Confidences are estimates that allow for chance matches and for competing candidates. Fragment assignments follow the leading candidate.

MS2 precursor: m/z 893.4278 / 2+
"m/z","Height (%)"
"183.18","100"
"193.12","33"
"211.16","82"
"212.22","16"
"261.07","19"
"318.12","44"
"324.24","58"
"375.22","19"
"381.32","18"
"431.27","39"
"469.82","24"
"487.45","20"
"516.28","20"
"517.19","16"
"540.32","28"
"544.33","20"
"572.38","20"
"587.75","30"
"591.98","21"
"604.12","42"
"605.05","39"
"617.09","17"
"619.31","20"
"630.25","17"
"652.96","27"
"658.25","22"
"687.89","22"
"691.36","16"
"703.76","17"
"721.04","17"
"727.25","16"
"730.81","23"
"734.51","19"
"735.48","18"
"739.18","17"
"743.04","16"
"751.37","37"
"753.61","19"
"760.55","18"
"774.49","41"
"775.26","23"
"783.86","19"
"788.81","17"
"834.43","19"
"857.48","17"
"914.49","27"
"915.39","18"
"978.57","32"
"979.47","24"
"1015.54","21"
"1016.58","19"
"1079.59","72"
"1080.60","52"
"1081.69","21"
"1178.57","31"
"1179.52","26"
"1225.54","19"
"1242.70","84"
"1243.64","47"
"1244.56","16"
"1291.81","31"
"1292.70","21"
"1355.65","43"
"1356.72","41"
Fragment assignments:
- a2, 193.12
- y3, 261.07
- b3, 318.12
- y4, 375.22
- b4, 431.27
- a5, 516.28
- y11^2+, 540.32
- b5, 544.33
- y6, 604.12
- y8, 774.49
- y10, 978.57
- y10 isotope, 979.47
- y11, 1079.59
- y11 isotope, 1080.60
- y12-17, 1225.54
- y12, 1242.70
- y12 isotope, 1243.64
- y13, 1355.65
- y13 isotope, 1356.72
Rank 1: GYPILYTGM(ox)GINDNGGK
Posterior probability: 0.99
Molecular formula: C78H120N20O26S
Calculated monoisotopic mass: 1784.8403 Da
Precursor error: +0.4 ppm
Matched intensity: 39%
Backbone bonds with an ion: 9 of 16
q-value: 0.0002
Protein match: Pyrrolo-quinoline quinone (Ccel_2463, B8I627)
Location: 269-285
Taxon: Ruminiclostridium cellulolyticum
Order taken from the database: G1-P3, G8-M9, G10-I11, N12-D13, G15-K17

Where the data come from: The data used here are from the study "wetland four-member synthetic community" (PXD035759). Sample details: organism: Ruminiclostridium cellulolyticum + Desulfovibrio vulgaris + Methanospirillum hungatei + Methanosaeta concilii; strain: H10 + Hildenborough + JF-1 + GP6; material: cells (quad-culture cell pellet); medium: modified VM medium with 10 g/L cellulose. Digested with trypsin. Note that the data were acquired on LTQ Orbitrap Elite with HCD fragmentation. Fragment masses are of low resolution, good to about 0.5 m/z.